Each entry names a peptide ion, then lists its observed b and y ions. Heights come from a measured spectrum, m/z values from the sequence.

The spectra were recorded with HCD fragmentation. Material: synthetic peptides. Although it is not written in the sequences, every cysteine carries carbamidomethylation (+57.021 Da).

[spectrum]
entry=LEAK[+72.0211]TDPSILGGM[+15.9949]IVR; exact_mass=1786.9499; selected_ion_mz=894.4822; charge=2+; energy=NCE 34
	175.119 → 39 (y1)
	243.134 → 53 (b2)
	314.171 → 12 (b3)
	387.271 → 6 (y3)
	514.287 → 11 (b4)
	591.328 → 4 (y5)
	648.350 → 20 (y6)
	730.362 → 6 (b6)
	761.434 → 23 (y7)
	874.518 → 8 (y8)
	961.550 → 8 (y9)
	1027.531 → 4 (b9)
	1058.603 → 100 (y10)
	1173.630 → 23 (y11)
	1274.677 → 35 (y12)

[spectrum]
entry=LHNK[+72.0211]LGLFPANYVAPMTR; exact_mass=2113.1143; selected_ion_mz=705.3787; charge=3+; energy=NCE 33
	175.119 → 54 (y1)
	251.150 → 15 (b2)
	276.167 → 5 (y2)
	368.211 → 9 (b6^2)
	504.260 → 67 (y4)
	560.284 → 13 (y10^2)
	565.309 → 17 (b4)
	575.297 → 100 (y5)
	674.365 → 92 (y6)
	678.393 → 14 (b5)
	735.415 → 36 (b6)
	837.429 → 45 (y7)
	848.499 → 65 (b7)
	951.472 → 57 (y8)
	995.567 → 69 (b8)
	1022.509 → 25 (y9)
	1119.562 → 49 (y10)
	1277.700 → 9 (b11)

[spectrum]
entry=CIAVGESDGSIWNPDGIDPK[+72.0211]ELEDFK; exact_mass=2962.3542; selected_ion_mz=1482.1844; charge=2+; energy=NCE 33
	147.113 → 5 (y1)
	294.181 → 14 (y2)
	409.208 → 8 (y3)
	501.249 → 15 (b5)
	538.251 → 12 (y4)
	651.335 → 18 (y5)
	780.377 → 12 (y6)
	1077.546 → 100 (y8)
	1192.573 → 21 (y9)
	1362.679 → 17 (y11)
	1477.706 → 4 (y12)
	1574.758 → 31 (y13)
	1688.801 → 8 (y14)

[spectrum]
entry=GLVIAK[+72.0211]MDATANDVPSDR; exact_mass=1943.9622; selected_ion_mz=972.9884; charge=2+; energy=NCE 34
	171.113 → 18 (b2)
	175.119 → 55 (y1)
	270.181 → 61 (b3)
	383.265 → 9 (b4)
	454.302 → 11 (b5)
	474.231 → 100 (y4)
	573.299 → 50 (y5)
	654.419 → 7 (b6)
	688.326 → 9 (y6)
	785.459 → 7 (b7)
	873.406 → 23 (y8)
	974.454 → 22 (y9)
	1045.491 → 36 (y10)
	1160.518 → 51 (y11)
	1291.558 → 69 (y12)
	1491.674 → 35 (y13)
	1562.712 → 32 (y14)
	1675.796 → 9 (y15)

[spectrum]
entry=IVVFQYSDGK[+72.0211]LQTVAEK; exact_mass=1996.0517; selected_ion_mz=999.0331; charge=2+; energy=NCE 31
	147.113 → 56 (y1)
	213.160 → 100 (b2)
	312.228 → 36 (b3)
	347.193 → 37 (y3)
	446.261 → 18 (y4)
	459.297 → 3 (b4)
	494.787 → 1 (y8^2)
	547.309 → 18 (y5)
	587.355 → 5 (b5)
	661.853 → 1 (b11^2)
	675.367 → 12 (y6)
	705.859 → 1 (y12^2)
	750.419 → 2 (b6)
	769.888 → 1 (y13^2)
	788.451 → 12 (y7)
	837.451 → 2 (b7)
	843.423 → 1 (y14^2)
	925.980 → 1 (b16^2)
	988.567 → 7 (y8)
	1045.589 → 19 (y9)
	1160.616 → 8 (y10)
	1209.615 → 1 (b10)
	1247.648 → 32 (y11)
	1322.699 → 1 (b11)
	1410.711 → 19 (y12)
	1538.770 → 4 (y13)
	1685.838 → 5 (y14)
	1784.906 → 2 (y15)

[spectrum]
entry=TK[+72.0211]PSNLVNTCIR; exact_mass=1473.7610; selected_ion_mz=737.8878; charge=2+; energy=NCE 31
	175.119 → 51 (y1)
	288.203 → 7 (y2)
	302.171 → 100 (b2)
	399.224 → 12 (b3)
	448.234 → 2 (y3)
	486.256 → 1 (b4)
	549.281 → 1 (y4)
	600.299 → 3 (b5)
	663.324 → 1 (y5)
	926.494 → 1 (b8)
	989.520 → 2 (y8)
	1173.604 → 1 (y10)

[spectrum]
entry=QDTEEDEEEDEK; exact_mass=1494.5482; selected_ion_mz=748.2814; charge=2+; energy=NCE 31
	147.113 → 97 (y1)
	244.093 → 94 (b2)
	276.155 → 88 (y2)
	345.140 → 31 (b3)
	389.659 → 5 (y6^2)
	391.182 → 43 (y3)
	447.172 → 2 (y7^2)
	474.183 → 10 (b4)
	511.693 → 5 (y8^2)
	520.225 → 71 (y4)
	603.226 → 6 (b5)
	649.268 → 50 (y5)
	778.310 → 60 (y6)
	893.337 → 90 (y7)
	1022.380 → 100 (y8)
	1151.422 → 35 (y9)
	1252.470 → 83 (y10)
	1349.450 → 10 (b11)
	1367.497 → 21 (y11)

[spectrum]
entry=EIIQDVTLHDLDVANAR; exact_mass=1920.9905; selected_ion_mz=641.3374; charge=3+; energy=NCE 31
	175.119 → 19 (y1)
	243.134 → 100 (b2)
	246.156 → 6 (y2)
	356.218 → 8 (b3)
	360.199 → 13 (y3)
	431.236 → 38 (y4)
	484.277 → 2 (b4)
	505.754 → 79 (y9^2)
	530.305 → 58 (y5)
	562.296 → 19 (y10^2)
	599.304 → 1 (b5)
	612.820 → 31 (y11^2)
	645.331 → 41 (y6)
	662.354 → 31 (y12^2)
	719.868 → 91 (y13^2)
	758.416 → 27 (y7)
	783.897 → 59 (y14^2)
	840.439 → 71 (y15^2)
	873.442 → 70 (y8)
	874.447 → 33 (b16^2)
	896.981 → 3 (y16^2)
	1010.501 → 80 (y9)
	1123.585 → 20 (y10)
	1224.633 → 21 (y11)
	1323.702 → 2 (y12)
	1438.729 → 7 (y13)

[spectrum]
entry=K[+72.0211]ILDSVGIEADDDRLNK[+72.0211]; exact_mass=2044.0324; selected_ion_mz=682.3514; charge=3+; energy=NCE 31
	110.071 → 39 (y1^2)
	167.092 → 3 (y2^2)
	314.207 → 53 (b2)
	333.177 → 2 (y2)
	364.713 → 2 (b6^2)
	393.224 → 4 (b7^2)
	416.712 → 2 (y6^2)
	427.292 → 29 (b3)
	449.766 → 4 (b8^2)
	542.318 → 14 (b4)
	574.265 → 3 (y9^2)
	607.319 → 1 (b11^2)
	629.350 → 14 (b5)
	630.807 → 5 (y10^2)
	659.318 → 26 (y11^2)
	664.833 → 1 (b12^2)
	708.852 → 17 (y12^2)
	728.419 → 4 (b6)
	752.368 → 19 (y13^2)
	785.440 → 12 (b7)
	809.881 → 37 (y14^2)
	832.416 → 6 (y6)
	856.939 → 1 (b15^2)
	866.423 → 100 (y15^2)
	898.524 → 1 (b8)
	913.960 → 2 (b16^2)
	922.965 → 14 (y16^2)
	947.443 → 22 (y7)
	1027.567 → 1 (b9)
	1147.523 → 49 (y9)
	1260.607 → 3 (y10)
	1317.628 → 30 (y11)
	1416.697 → 1 (y12)
	1618.755 → 2 (y14)

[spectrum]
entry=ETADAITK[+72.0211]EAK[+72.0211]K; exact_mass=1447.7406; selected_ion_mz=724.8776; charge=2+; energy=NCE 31
	147.113 → 17 (y1)
	231.098 → 10 (b2)
	302.135 → 3 (b3)
	347.229 → 23 (y2)
	417.162 → 6 (b4)
	418.266 → 23 (y3)
	424.740 → 6 (y6^2)
	481.282 → 2 (y7^2)
	488.199 → 15 (b5)
	516.800 → 1 (y8^2)
	547.309 → 23 (y4)
	601.283 → 2 (b6)
	660.356 → 1 (y11^2)
	747.425 → 28 (y5)
	848.472 → 100 (y6)
	902.447 → 1 (b8)
	961.556 → 42 (y7)
	1031.489 → 1 (b9)
	1032.594 → 29 (y8)
	1147.620 → 25 (y9)
	1218.658 → 17 (y10)
	1302.642 → 1 (b11)
	1319.705 → 2 (y11)

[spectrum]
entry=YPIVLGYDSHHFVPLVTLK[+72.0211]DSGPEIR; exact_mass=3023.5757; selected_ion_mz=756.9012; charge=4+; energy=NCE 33
	175.119 → 16 (y1)
	257.653 → 4 (y4^2)
	261.123 → 15 (b2)
	286.164 → 1 (y5^2)
	288.203 → 22 (y2)
	374.207 → 14 (b3)
	417.246 → 2 (y3)
	473.276 → 16 (b4)
	487.251 → 9 (y8^2)
	510.258 → 2 (b13^3)
	514.298 → 17 (y4)
	543.793 → 4 (y9^2)
	571.320 → 31 (y5)
	573.285 → 2 (b10^2)
	586.360 → 7 (b5)
	594.317 → 2 (y10^2)
	627.347 → 12 (y16^3)
	641.814 → 9 (b11^2)
	643.381 → 3 (b6)
	658.352 → 67 (y6)
	715.349 → 18 (b12^2)
	764.883 → 54 (b13^2)
	773.379 → 100 (y7)
	813.409 → 7 (b14^2)
	869.951 → 22 (b15^2)
	919.485 → 11 (b16^2)
	921.472 → 3 (b8)
	970.009 → 4 (b17^2)
	973.495 → 61 (y8)
	1086.579 → 18 (y9)
	1145.563 → 6 (b10)
	1187.627 → 16 (y10)
	1282.621 → 6 (b11)
	1429.690 → 6 (b12)
	1528.758 → 28 (b13)

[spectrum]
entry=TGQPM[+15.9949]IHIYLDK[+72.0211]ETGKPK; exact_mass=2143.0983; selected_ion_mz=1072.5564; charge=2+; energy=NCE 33
	147.113 → 14 (y1)
	159.076 → 11 (b2)
	244.166 → 100 (y2)
	287.135 → 17 (b3)
	372.261 → 11 (y3)
	429.282 → 14 (y4)
	530.330 → 18 (y5)
	531.223 → 13 (b5)
	644.307 → 21 (b6)
	750.906 → 19 (y12^2)
	781.366 → 37 (b7)
	859.488 → 34 (y7)
	894.450 → 24 (b8)
	929.493 → 72 (y15^2)
	974.515 → 26 (y8)
	999.504 → 21 (b17^2)
	1087.599 → 28 (y9)
	1250.663 → 97 (y10)
	1285.625 → 18 (b11)
	1363.747 → 44 (y11)
	1485.741 → 12 (b12)
	1500.806 → 89 (y12)
	1614.783 → 25 (b13)

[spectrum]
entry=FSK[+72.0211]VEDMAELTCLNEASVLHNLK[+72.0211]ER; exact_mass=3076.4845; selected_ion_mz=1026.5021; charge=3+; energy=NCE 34
	175.119 → 58 (y1)
	304.162 → 18 (y2)
	435.224 → 78 (b3)
	504.278 → 23 (y3)
	617.362 → 19 (y4)
	731.405 → 37 (y5)
	868.464 → 100 (y6)
	981.548 → 53 (y7)
	1080.616 → 25 (y8)
	1167.648 → 39 (y9)
	1238.685 → 44 (y10)
	1323.614 → 21 (b11)
	1367.728 → 16 (y11)
	1481.771 → 28 (y12)

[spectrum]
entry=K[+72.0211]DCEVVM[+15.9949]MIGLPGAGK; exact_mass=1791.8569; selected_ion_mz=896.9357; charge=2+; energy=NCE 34
	147.113 → 11 (y1)
	204.134 → 14 (y2)
	316.150 → 18 (b2)
	429.246 → 100 (y5)
	599.351 → 16 (y7)
	1089.579 → 9 (y11)